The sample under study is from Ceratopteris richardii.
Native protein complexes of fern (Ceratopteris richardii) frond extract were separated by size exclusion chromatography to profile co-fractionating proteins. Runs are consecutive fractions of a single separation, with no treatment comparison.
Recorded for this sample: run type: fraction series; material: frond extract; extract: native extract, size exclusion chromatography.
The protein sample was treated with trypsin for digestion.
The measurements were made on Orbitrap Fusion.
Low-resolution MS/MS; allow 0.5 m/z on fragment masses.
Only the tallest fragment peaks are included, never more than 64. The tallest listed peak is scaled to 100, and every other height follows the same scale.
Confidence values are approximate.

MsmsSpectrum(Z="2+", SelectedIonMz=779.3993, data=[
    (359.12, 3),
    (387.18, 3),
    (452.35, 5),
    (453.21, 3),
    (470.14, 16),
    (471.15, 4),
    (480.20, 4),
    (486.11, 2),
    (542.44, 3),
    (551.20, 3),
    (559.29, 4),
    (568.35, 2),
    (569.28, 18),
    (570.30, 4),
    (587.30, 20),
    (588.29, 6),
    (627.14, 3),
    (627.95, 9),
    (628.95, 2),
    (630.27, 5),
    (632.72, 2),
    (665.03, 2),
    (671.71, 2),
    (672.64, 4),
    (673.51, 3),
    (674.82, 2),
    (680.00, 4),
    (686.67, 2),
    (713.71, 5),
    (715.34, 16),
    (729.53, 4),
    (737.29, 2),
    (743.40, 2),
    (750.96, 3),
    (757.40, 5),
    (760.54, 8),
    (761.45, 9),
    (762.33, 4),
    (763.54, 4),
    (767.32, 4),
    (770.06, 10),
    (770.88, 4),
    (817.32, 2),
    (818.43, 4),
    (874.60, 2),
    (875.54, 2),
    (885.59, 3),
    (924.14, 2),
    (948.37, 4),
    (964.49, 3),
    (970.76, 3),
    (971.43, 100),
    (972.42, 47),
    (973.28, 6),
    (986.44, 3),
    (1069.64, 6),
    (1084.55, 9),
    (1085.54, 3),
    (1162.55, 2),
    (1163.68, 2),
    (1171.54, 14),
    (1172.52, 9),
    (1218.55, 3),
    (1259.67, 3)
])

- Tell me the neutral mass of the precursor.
  First m/z − 1.00728, then × 2: 1556.784 Da.

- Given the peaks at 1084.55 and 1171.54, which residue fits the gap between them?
  Measured gap 86.99 versus residue mass 87.03: a match to serine (S).

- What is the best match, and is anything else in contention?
    ATDVSLPSGGSFVIAH (confidence 0.99)

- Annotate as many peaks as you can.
  a4 359.12; b4 387.18; a6 559.29; y5-H2O 568.35; b6-H2O 569.28; b6-H2O iso1 570.30; b6 587.30; b6 iso1 588.29; a8 743.40; precursor-H2O++ 770.06; y10 971.43; y11 1084.55; y11 iso1 1085.54; y12 1171.54; y12 iso1 1172.52; b13 1218.55

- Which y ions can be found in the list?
  y10, y11 and y12.

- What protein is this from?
  Galactokinase (KP509_07G078400, A0A8T2UGK8), residues 235 to 250.

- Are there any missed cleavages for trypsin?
  It has none.

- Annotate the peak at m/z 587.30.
  The peak at m/z 587.30 is b6: the first 6 residues (ATDVSL), charge 1+.